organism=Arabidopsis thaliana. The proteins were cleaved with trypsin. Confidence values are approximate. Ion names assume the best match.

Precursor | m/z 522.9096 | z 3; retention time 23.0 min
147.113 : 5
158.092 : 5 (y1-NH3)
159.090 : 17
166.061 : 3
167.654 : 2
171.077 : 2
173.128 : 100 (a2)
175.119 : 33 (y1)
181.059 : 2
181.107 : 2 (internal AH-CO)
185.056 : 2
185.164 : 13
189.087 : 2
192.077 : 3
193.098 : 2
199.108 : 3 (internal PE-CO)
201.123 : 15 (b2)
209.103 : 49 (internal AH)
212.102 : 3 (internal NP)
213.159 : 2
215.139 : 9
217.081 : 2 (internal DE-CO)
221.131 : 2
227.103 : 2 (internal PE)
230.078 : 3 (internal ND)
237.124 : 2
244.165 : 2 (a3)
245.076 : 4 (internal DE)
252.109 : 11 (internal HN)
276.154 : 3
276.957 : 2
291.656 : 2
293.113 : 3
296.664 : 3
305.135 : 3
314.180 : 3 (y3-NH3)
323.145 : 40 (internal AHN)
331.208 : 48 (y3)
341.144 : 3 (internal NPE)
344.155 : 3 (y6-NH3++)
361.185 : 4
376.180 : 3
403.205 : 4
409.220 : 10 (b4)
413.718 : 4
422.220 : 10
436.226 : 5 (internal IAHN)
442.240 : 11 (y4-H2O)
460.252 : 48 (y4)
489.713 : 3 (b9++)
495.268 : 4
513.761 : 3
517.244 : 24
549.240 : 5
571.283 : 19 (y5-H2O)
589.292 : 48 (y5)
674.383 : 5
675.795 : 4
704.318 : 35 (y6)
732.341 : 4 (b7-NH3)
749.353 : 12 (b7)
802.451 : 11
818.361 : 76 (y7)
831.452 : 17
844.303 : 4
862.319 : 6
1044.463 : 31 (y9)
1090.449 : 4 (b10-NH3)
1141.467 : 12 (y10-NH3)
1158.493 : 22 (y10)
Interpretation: SIAHNPENDEEGVR, 99%
Precursor error: -0.0 ppm | Intensity explained: 78% | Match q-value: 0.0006 | Order taken from the database: S1-I2, A3-H4, P6-E7, G12-V13